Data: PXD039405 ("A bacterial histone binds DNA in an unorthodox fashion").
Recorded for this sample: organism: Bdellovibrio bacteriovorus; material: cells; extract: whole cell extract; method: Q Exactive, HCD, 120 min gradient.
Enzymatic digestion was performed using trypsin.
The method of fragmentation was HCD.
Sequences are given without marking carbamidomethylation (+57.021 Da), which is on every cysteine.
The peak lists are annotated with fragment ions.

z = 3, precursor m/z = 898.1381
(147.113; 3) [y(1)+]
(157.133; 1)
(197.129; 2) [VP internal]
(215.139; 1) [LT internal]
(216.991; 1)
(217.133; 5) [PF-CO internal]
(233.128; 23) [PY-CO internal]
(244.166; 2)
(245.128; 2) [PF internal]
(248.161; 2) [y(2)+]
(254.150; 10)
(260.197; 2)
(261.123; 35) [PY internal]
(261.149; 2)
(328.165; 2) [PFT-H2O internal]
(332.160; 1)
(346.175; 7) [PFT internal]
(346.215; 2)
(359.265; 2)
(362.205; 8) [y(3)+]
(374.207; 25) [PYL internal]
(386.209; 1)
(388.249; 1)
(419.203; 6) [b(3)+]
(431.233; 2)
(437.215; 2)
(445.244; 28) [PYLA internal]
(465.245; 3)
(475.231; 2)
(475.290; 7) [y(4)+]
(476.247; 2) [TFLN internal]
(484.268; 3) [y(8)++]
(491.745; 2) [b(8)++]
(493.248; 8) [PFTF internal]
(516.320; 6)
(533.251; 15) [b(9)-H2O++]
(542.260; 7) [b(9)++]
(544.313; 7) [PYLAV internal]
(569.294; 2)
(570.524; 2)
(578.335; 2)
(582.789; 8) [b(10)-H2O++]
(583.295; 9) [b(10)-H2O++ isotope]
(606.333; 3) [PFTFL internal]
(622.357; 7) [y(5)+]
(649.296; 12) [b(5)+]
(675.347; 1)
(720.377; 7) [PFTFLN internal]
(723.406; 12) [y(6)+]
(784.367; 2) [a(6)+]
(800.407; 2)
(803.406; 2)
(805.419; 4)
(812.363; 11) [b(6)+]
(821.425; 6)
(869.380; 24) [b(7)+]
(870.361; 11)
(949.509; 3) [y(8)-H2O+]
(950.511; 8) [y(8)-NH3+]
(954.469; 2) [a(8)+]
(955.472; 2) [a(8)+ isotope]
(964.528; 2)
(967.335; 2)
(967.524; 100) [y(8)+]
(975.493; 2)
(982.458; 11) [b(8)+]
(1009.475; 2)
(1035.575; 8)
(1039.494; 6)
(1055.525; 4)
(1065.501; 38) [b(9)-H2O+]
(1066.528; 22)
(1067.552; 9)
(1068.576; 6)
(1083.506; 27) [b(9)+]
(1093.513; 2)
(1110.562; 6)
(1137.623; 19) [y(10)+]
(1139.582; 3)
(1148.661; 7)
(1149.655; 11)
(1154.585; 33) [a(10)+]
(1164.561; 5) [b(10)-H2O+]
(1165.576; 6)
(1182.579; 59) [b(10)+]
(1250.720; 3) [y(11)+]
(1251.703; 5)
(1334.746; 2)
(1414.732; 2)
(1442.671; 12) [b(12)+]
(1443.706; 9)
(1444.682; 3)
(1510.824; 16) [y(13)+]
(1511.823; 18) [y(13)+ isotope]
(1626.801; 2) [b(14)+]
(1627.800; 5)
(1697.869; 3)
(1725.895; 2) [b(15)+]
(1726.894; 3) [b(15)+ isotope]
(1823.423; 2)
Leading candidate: RFDTEYGLTVPYLAVPFTFLNTK
Assignment confidence: confident
Mods: none
Monoisotopic mass: 2691.3948 Da
Precursor mass error: -0.9 ppm
Share of listed intensity explained: 77%
Backbone bonds with an ion: 17 of 22
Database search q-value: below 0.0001
Protein match: Transporter (B9G79_10295, A0A1Z3N8Y2)
Position in protein: 126-148
Taxon: Bdellovibrio bacteriovorus
Order not shown by the fragments: R1-D3, T4-E5, P11-Y12, P16-F17